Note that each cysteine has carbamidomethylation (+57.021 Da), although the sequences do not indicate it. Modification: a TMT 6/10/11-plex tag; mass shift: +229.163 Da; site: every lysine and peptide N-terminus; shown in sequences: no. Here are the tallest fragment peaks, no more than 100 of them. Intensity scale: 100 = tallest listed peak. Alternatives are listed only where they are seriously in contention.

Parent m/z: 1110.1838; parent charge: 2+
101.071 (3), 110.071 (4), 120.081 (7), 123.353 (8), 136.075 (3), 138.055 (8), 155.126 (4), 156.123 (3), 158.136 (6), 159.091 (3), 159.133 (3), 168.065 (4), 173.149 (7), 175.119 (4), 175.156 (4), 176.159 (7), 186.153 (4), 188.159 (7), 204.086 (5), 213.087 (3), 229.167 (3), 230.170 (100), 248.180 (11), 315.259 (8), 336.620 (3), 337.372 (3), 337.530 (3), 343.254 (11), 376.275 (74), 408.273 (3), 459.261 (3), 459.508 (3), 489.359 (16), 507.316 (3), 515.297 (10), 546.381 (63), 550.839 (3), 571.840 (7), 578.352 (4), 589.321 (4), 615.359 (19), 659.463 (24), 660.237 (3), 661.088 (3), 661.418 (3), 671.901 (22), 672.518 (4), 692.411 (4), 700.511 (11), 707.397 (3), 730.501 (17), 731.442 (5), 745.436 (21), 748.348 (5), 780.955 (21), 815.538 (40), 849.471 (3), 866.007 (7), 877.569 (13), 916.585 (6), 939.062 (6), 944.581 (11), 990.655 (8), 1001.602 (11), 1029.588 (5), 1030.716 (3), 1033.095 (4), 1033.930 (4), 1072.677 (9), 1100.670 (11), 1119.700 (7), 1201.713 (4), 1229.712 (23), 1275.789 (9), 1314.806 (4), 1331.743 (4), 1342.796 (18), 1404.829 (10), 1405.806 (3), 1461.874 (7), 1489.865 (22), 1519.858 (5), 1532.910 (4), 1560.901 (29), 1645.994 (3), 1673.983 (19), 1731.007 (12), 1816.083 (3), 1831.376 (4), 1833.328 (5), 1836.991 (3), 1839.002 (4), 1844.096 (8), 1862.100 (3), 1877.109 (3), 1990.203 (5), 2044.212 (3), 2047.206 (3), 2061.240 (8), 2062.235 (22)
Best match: LKDEGVELFAIGIK
Conf.: 99%
Alternatives: none
Calculated monoisotopic mass: 2218.3545 Da | Share of listed intensity explained: 73% | From protein: Collagen alpha-1(XII) chain (Col12a1, Q60847) | Observed mass: 2218.353 Da
Marked peaks: intact tag = 230.170, y1 = 376.275, y3 = 546.381, b3 = 815.538, b10 = 1560.901, y4 = 659.463, b7 = 1229.712, b9 = 1489.865, b8++ = 671.901, b10++ = 780.955, b9++ = 745.436, b11 = 1673.983, b7++ = 615.359, b8 = 1342.796, y5 = 730.501, y2 = 489.359, y6 = 877.569, b12 = 1731.007, b4 = 944.581, b1 = 343.254, b2 = 700.511, b6 = 1100.670, b5 = 1001.602, y11 = 1404.829, a6 = 1072.677, y10 = 1275.789, y7 = 990.655, a1 = 315.259, b13 = 1844.096, imm(F) = 120.081, a9 = 1461.874, y8 = 1119.700, b12++ = 866.007, y13++ = 939.062, a4 = 916.585, y12 = 1519.858, a7 = 1201.713, a2 = 672.518, a10 = 1532.910, a8 = 1314.806, y13 = 1877.109, a11 = 1645.994

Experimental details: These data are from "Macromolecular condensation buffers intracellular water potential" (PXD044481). The sample was sourced from Mus musculus. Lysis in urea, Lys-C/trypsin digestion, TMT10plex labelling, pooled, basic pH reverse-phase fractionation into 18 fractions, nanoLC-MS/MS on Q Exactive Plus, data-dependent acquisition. Sample conditions: material: primary lung fibroblasts; tmt channels: control, hypoosmotic, hyperosmotic, low temperature, high temperature (duplicates) mixed in one run. Peptides were generated by digestion with trypsin. The peptide ions were fragmented by HCD.